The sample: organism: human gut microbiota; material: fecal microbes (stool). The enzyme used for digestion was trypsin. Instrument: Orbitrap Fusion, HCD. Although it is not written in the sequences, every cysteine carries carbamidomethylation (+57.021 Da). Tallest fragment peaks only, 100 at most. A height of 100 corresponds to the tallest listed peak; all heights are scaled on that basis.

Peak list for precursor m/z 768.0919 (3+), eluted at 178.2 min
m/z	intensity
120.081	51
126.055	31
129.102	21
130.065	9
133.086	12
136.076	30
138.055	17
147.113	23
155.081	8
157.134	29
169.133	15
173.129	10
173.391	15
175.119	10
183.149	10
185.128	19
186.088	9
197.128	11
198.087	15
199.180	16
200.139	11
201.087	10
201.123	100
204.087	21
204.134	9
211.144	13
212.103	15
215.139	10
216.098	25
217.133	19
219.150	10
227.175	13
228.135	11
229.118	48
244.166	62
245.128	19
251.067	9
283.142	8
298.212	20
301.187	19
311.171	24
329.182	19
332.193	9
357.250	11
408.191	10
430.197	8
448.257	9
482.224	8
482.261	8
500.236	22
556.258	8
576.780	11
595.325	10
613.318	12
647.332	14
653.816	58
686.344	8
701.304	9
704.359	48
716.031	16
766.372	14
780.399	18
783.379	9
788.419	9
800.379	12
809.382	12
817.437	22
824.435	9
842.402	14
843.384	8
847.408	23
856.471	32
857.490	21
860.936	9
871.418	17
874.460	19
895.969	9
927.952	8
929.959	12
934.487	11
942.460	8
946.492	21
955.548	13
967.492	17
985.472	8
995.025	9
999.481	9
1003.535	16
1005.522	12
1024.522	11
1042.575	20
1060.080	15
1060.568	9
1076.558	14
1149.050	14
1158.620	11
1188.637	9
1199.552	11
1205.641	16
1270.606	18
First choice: AILLTAQELNSPVILGVSEGAGK + a sodium ion in place of a proton (+21.982 Da) (site open)
Posterior probability: 0.40
Other possibilities: n/a
Observed mass: 2301.254 Da
Ion assignments: y1-18 = 129.102 | y1 = 147.113 | a2 = 157.134 | b2 = 185.128 | y2 = 204.134 | b3 = 298.212 | y4 = 332.193 | y7 = 647.332 | y8-18 = 686.344 | y8 = 704.359 | y9 = 817.437 | y18^2 = 895.969 | y19^2 = 946.492 | b11-18 = 1158.620